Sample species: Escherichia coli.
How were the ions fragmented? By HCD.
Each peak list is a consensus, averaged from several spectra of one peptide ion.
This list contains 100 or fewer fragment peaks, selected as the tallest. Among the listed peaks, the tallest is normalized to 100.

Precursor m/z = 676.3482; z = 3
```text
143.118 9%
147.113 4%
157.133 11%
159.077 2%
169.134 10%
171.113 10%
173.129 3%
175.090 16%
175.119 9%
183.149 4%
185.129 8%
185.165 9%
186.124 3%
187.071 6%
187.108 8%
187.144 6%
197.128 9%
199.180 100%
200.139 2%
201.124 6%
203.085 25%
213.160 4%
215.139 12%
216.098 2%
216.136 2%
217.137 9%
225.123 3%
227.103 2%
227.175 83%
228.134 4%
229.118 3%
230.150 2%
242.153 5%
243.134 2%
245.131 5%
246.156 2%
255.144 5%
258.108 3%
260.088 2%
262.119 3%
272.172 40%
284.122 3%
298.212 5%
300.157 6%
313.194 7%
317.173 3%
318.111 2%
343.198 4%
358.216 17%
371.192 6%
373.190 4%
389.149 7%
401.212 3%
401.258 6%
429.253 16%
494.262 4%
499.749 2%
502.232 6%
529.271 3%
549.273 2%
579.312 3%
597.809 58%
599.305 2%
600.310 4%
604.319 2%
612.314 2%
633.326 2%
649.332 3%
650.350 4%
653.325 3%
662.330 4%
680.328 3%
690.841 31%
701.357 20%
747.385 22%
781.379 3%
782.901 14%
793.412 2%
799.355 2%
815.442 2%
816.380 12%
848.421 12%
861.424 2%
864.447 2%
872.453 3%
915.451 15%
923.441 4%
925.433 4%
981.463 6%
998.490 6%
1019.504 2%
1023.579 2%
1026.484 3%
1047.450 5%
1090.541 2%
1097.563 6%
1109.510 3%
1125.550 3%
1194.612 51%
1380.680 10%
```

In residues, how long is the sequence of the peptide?
18 residues.

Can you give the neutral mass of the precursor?
(m/z − 1.00728) × 3 = 2026.023 Da.

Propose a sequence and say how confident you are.
LLMAIGEPVM[Carbamidomethyl]VDTAQEPR (highly likely, 95%) / LLMAIGE[Carbamidomethyl]PVMVDTAQEPR (less likely, 5%)
Same sequence; the site is what is uncertain.

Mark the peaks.
175.119 y1, 272.172 y2, 401.212 y3, 529.271 y4, 600.310 y5, 701.357 y6, 816.380 y7, 915.451 y8, 227.175 b2, 358.216 b3, 429.253 b4, 255.144 y2-NH3, 799.355 y7-NH3, 199.180 a2, 401.258 a4, 242.153 internal AIG, 284.122 internal GEP, 300.157 internal IGE, 371.192 internal AIGE, 373.190 internal MAIG, 502.232 internal VM[Carbamidomethyl]VD

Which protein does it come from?
Serine/threonine kinase YeaG (yeaG, P0ACY3), residues 42 to 59.

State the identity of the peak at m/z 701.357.
The peak at m/z 701.357 is the ion y6, which here means the last 6 residues (TAQEPR), charge 1+.